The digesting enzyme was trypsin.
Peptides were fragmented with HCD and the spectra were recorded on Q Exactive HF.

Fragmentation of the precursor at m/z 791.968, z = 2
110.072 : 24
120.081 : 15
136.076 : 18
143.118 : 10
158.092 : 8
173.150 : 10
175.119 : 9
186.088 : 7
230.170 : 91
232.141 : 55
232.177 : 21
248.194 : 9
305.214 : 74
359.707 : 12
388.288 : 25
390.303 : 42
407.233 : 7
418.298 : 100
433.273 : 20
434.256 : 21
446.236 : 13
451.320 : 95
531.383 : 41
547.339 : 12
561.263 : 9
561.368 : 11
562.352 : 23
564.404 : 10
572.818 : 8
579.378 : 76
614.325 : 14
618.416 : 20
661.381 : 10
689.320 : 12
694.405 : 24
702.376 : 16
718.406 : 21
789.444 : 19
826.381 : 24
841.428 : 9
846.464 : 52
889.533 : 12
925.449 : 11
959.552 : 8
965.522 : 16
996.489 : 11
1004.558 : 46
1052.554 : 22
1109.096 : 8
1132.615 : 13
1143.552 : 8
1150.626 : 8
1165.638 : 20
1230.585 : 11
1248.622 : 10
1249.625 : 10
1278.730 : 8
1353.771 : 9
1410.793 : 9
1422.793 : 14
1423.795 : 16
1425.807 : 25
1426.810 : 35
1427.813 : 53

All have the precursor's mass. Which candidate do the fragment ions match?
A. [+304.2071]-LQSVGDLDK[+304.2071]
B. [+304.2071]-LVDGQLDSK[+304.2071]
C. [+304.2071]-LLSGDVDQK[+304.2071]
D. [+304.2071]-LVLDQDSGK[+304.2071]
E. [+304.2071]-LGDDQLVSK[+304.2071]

Answer C: [+304.2071]-LLSGDVDQK[+304.2071].

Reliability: almost certain, 99%
Fragment matches: 305.214: whole tag, 390.303: a1, 418.298: b1, 446.236: y5-17^2, 451.320: y1, 531.383: b2, 561.368: y2-18, 562.352: y2-17, 579.378: y2, 618.416: b3, 694.405: y3, 889.533: b6, 965.522: y6, 1004.558: b7, 1052.554: y7, 1132.615: b8, 1165.638: y8